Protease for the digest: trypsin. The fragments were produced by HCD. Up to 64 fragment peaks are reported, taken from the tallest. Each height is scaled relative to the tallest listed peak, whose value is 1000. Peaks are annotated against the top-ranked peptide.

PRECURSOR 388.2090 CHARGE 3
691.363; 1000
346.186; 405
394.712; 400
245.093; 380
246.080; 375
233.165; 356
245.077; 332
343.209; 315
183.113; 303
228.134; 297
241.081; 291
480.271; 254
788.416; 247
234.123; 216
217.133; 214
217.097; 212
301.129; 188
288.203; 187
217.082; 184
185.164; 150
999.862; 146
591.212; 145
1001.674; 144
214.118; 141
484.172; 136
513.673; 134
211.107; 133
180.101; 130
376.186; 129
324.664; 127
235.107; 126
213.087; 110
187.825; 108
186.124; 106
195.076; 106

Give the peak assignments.
211.107 b2-NH3+ | 228.134 b2+ | 343.209 y3+ | 346.186 y6++ | 394.712 y7++ | 480.271 y4+ | 691.363 y6+ | 788.416 y7+

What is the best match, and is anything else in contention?
1. LNFPPNHPAR: 99%

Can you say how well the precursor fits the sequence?
The calculated m/z equals 388.2087; accordingly, the error equals +0.7 ppm.